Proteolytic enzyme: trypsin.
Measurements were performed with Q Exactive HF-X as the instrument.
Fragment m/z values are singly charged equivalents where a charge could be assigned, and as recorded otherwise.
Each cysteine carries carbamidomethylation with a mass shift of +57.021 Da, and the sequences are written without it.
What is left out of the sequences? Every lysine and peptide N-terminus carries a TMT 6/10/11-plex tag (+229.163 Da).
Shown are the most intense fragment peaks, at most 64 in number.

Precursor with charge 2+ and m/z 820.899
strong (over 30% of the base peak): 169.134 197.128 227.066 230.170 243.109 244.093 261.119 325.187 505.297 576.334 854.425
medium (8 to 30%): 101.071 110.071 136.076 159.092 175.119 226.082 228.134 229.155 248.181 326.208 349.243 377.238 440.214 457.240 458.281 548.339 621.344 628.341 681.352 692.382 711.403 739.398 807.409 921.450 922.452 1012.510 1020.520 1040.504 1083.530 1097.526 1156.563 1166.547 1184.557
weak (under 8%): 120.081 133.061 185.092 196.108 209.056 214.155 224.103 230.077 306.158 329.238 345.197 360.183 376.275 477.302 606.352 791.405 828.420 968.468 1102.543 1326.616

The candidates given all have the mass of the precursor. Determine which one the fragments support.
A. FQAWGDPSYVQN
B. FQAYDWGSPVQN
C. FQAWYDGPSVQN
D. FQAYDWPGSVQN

Selected: B, FQAYDWGSPVQN. b and y ions matched in the spectrum: 6 for A, 12 for B, 8 for C and 9 for D.

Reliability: almost certain
Explained peaks:
mz,ion
101.071,Q immonium
120.081,F immonium
133.061,y1
136.076,Y immonium
159.092,W immonium
169.134,internal PV-CO
185.092,internal SP
197.128,internal PV
228.134,internal VQ
230.170,tag ion
243.109,y2-H2O
244.093,y2-NH3
261.119,y2
325.187,internal PVQ
349.243,a1
360.183,y3
377.238,b1
440.214,y4-NH3
457.240,y4
477.302,a2
505.297,b2
548.339,a3
576.334,b3
711.403,a4
739.398,b4
854.425,b5
1012.510,a6
1040.504,b6
1097.526,b7
1156.563,a8
1166.547,b8-H2O
1184.557,b8